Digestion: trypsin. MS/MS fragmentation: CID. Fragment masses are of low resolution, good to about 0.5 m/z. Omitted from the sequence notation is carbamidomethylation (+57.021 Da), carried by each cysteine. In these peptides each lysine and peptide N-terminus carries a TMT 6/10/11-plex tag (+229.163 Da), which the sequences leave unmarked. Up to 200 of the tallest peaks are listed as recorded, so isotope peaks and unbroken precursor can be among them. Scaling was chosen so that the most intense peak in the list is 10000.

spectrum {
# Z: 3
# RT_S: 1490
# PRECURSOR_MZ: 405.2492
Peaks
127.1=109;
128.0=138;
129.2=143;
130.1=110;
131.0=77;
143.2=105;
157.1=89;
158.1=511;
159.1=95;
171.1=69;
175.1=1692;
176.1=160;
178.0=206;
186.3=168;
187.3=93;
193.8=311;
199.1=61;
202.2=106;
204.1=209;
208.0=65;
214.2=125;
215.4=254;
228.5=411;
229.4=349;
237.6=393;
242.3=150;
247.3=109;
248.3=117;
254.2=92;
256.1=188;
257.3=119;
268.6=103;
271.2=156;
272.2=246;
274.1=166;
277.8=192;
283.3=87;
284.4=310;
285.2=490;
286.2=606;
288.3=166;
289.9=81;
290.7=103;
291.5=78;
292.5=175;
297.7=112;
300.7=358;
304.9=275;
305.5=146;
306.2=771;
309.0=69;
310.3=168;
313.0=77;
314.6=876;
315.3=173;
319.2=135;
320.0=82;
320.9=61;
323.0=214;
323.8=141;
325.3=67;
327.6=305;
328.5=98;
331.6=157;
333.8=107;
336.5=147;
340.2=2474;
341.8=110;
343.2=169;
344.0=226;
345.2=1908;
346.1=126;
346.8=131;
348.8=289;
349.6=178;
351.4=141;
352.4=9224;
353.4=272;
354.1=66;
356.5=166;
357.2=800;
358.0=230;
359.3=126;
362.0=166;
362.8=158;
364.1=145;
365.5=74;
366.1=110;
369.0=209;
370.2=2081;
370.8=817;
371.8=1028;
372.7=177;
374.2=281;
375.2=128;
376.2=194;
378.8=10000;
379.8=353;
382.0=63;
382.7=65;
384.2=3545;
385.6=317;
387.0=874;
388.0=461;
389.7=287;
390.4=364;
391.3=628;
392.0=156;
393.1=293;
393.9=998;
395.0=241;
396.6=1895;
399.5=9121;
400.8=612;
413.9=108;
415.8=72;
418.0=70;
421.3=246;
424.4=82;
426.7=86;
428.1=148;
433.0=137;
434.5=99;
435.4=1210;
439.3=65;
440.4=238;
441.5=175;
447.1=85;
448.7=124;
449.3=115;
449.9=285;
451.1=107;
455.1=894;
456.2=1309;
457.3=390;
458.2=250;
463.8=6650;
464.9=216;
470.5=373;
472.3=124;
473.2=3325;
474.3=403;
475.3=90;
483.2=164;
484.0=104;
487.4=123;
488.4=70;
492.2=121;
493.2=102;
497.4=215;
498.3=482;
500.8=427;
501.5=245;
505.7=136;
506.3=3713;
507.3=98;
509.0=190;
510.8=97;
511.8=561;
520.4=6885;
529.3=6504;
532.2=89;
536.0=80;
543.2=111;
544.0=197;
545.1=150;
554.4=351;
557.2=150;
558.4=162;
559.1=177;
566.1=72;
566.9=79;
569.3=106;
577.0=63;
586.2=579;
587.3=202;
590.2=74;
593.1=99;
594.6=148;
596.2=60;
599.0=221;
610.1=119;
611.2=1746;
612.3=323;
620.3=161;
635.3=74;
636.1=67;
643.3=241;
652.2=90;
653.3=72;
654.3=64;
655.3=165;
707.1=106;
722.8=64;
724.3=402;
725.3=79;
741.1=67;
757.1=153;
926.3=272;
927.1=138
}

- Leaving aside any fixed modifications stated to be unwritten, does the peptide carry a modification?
  None to report.

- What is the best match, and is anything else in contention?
  RANGIQGLR
Match confidence: 99%

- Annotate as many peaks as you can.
  175.1,y1
314.6,b4++
345.2,y3
399.5,precursor-H2O+++
435.4,b6++
455.1,b7-H2O++ or b7-NH3++
456.2,y4-NH3
463.8,b7++
473.2,y4
474.3,y4 isotope
520.4,b8++
611.2,b4-NH3
612.3,b4-NH3 isotope
643.3,y6

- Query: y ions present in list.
  y1, y3, y4 and y6.

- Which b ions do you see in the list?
  b4, b6, b7 and b8.